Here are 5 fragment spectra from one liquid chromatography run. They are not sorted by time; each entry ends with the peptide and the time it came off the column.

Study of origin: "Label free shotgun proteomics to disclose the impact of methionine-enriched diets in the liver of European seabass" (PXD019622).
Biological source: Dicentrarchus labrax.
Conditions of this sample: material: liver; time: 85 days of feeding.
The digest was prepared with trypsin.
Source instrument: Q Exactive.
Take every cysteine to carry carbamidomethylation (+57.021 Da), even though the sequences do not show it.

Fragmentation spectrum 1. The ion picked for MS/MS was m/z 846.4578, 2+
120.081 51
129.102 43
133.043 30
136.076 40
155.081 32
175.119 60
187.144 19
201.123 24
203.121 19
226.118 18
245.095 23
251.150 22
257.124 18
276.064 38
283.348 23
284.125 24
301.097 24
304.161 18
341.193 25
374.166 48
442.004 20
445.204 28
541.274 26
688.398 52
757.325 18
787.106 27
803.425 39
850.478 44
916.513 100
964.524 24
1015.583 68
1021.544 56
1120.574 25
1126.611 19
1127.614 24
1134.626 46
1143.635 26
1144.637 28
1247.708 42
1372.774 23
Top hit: STNAAILGNPLVAEHGK
Confidence: 99%
Ion assignments: 129.10 -> y1-H2O+ | 257.12 -> int NAA | 341.19 -> y3+ | 374.17 -> b4+ | 445.20 -> b5+ | 541.27 -> y5+ | 850.48 -> y8+ | 964.52 -> y9+ | 1021.54 -> y10+ | 1134.63 -> y11+ | 1247.71 -> y12+
RT (min): 101.8

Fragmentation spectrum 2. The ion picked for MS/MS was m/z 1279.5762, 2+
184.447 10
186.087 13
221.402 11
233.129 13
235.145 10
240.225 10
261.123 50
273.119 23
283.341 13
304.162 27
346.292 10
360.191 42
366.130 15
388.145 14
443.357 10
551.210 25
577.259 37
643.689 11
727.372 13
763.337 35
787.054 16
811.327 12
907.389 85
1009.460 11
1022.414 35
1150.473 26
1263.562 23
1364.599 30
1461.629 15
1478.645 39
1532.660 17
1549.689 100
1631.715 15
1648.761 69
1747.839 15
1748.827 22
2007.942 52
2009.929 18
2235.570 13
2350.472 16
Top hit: YDSGQPYVVANTLQN(deam)GSWGSEER
Confidence: 99%
Ion assignments: 186.09 -> int GQ | 233.13 -> int PY-CO | 261.12 -> int PY | 273.12 -> int SGQ | 304.16 -> y2+ | 360.19 -> int PYV | 366.13 -> b3+ | 388.15 -> int DSGQ | 551.21 -> b5+ | 577.26 -> y5+ | 763.34 -> y6+ | 811.33 -> b7+ | 907.39 -> y8+ | 1009.46 -> b9+ | 1022.41 -> y9+ | 1150.47 -> y10+ | 1263.56 -> y11+ | 1364.60 -> y12+ | 1461.63 -> y13-NH3+ | 1478.65 -> y13+ | 1532.66 -> y14-NH3+ | 1549.69 -> y14+ | 1631.72 -> y15-NH3+ | 1648.76 -> y15+ | 1747.84 -> y16+ | 2007.94 -> y18+
RT (min): 102.5

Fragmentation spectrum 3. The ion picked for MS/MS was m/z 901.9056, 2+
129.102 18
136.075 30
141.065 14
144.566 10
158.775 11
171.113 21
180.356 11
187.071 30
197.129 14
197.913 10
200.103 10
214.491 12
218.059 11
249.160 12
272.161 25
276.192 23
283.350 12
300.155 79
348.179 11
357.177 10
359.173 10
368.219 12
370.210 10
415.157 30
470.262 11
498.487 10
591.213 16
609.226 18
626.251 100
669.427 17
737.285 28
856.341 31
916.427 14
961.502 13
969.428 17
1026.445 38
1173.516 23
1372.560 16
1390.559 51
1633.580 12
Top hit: GEILGCFGLTEPNHGSD
Confidence: 99%
Ion assignments: 171.11 -> int LG | 187.07 -> b2+ | 218.06 -> int GC | 272.16 -> a3+ | 300.16 -> b3+ | 415.16 -> y4+ | 470.26 -> b5+ | 609.23 -> y6-NH3+ | 626.25 -> y6+ | 737.29 -> y7-H2O+ | 856.34 -> y8+ | 969.43 -> y9+ | 1026.45 -> y10+ | 1173.52 -> y11+ | 1372.56 -> y13-H2O+ | 1390.56 -> y13+
RT (min): 103.0

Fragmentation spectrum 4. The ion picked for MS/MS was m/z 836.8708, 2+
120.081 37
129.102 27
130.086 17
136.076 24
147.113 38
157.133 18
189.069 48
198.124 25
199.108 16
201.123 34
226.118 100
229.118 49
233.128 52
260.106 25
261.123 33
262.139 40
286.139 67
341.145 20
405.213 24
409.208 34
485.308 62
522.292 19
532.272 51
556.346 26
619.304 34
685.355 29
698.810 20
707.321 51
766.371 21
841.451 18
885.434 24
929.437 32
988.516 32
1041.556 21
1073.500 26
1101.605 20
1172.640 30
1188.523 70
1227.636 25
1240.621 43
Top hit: MGAPQN(deam)GMAEYLFDK
Confidence: 99%
Ion assignments: 120.08 -> imm. F | 129.10 -> y1-H2O+ | 130.09 -> y1-NH3+ | 136.08 -> imm. Y | 147.11 -> y1+ | 189.07 -> b2+ | 226.12 -> int GAP | 260.11 -> b3+ | 262.14 -> y2+ | 341.15 -> int PQN(deam) | 409.21 -> y3+ | 522.29 -> y4+ | 685.36 -> y5+ | 698.81 -> y12-NH3++ | 707.32 -> y12++ | 885.43 -> y7+ | 1073.50 -> y9+ | 1188.52 -> y10+
RT (min): 109.1

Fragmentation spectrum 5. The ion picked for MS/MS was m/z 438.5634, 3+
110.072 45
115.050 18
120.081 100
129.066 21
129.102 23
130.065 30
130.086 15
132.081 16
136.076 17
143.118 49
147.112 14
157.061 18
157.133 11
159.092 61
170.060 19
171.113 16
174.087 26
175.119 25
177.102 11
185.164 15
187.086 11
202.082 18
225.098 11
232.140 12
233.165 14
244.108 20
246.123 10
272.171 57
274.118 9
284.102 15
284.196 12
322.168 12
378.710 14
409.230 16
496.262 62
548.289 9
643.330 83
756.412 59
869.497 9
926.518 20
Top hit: NSWGILFSHPR
Confidence: 99%
Ion assignments: 110.07 -> imm. H | 120.08 -> imm. F | 143.12 -> int GI-CO | 159.09 -> imm. W | 171.11 -> int GI | 174.09 -> a2+ | 175.12 -> y1+ | 202.08 -> b2+ | 225.10 -> int SH | 244.11 -> int WG | 246.12 -> int SW-CO | 272.17 -> y2+ | 274.12 -> int SW | 284.20 -> int GIL | 322.17 -> y5++ | 378.71 -> y6++ | 409.23 -> y3+ | 496.26 -> y4+ | 548.29 -> y9-NH3++ | 643.33 -> y5+ | 756.41 -> y6+ | 869.50 -> y7+ | 926.52 -> y8+
RT (min): 80.7